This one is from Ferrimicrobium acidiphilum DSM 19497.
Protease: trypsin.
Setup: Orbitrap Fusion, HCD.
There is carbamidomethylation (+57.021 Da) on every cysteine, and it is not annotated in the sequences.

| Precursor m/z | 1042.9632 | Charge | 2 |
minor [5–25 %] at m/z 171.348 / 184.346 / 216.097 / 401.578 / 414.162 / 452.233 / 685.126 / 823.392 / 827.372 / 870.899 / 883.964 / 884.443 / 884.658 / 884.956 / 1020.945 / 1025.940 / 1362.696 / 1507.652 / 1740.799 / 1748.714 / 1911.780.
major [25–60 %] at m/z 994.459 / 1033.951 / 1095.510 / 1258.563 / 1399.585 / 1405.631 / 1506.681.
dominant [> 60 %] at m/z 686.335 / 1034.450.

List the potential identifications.
NTESFTFYTGNHPHNYR
Reliability: 0.99

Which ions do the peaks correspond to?
452.233 -> y3, 686.335 -> y5, 823.392 -> y6, 994.459 -> y8, 1095.510 -> y9, 1258.563 -> y10, 1405.631 -> y11, 1506.681 -> y12, 1740.799 -> y14, 870.899 -> y14^2+, 216.097 -> b2, 827.372 -> b7, 1399.585 -> b12, 414.162 -> b4-H2O, 1033.951 -> parent-H2O^2+, 1034.450 -> parent-NH3^2+